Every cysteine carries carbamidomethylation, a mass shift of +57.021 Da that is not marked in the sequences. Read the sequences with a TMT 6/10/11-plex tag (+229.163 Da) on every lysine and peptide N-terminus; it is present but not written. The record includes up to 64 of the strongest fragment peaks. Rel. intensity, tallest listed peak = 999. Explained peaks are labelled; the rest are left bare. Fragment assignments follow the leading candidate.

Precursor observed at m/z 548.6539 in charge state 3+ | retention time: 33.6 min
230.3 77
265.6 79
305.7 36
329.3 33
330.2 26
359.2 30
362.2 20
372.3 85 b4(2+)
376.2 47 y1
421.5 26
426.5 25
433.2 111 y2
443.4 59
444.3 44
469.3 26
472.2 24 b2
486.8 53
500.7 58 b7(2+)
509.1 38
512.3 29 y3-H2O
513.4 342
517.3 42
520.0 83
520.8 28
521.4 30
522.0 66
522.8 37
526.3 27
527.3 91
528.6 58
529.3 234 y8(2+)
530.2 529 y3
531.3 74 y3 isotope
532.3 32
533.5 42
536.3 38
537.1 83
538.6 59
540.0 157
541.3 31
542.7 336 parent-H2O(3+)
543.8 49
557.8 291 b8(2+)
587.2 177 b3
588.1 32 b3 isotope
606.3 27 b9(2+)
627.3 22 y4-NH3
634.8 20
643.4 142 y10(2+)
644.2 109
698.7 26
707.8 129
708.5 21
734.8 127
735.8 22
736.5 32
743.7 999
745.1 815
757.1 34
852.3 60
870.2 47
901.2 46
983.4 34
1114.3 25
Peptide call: ELDRGSLNPGK (very strong, 99%)
Modifications: only the fixed ones
Molecular formula: C65[13C]8H124N18[15N]2O22
Calculated mass: 1642.9408 Da
Precursor error: -0.6 ppm
Bond coverage: 8 of 10
Observed mass: 1642.940 Da
Stretches of unproven order: G5-L7

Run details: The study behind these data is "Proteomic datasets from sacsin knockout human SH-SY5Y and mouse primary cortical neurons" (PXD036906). Sample source (organism): Mus musculus. The protease used was trypsin. Fragmentation = CID. The fragment scans are low resolution (about ±0.5 m/z).